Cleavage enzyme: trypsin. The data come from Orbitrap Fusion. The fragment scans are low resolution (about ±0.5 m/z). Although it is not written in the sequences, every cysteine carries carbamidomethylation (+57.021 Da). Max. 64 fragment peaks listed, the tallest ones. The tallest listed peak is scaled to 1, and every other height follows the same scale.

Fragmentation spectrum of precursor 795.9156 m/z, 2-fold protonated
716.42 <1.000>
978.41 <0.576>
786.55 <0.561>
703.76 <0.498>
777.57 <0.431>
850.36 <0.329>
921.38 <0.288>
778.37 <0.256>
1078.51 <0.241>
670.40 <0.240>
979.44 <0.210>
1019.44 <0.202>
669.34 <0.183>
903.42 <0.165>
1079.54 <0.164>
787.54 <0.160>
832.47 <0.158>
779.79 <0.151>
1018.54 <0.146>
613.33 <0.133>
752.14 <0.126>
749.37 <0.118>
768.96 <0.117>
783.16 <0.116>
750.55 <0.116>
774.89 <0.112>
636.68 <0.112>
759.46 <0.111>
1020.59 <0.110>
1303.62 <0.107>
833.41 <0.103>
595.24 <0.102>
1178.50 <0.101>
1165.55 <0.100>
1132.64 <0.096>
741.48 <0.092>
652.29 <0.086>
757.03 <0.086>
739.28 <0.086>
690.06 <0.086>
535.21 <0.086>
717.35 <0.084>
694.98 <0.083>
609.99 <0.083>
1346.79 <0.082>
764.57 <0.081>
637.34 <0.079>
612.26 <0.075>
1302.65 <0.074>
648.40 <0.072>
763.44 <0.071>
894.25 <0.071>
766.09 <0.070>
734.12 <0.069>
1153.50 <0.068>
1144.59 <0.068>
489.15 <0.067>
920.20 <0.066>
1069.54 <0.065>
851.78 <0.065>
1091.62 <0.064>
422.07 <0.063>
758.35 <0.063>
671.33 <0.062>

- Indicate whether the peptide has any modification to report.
  Nope.

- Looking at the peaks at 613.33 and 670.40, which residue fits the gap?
  With a residue mass of 57.02, glycine (G) matches the gap of 57.07.

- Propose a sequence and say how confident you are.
  1. AIVESLGATTDEGTVK (confidence 0.99)

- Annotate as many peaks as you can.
  595.24 (b6-H2O) | 613.33 (b6) | 648.40 (y6) | 652.29 (b7-H2O) | 670.40 (b7) | 671.33 (b7 isotope) | 703.76 (y14^2+) | 741.48 (b8) | 749.37 (y7) | 786.55 (parent-H2O^2+) | 850.36 (y8) | 903.42 (y9-H2O) | 921.38 (y9) | 978.41 (y10) | 979.44 (y10 isotope) | 1091.62 (y11) | 1178.50 (y12)

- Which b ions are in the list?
  b6, b7 and b8.

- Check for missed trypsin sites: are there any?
  No missed cleavages.

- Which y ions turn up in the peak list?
  y6, y7, y8, y9, y10, y11, y12 and y14.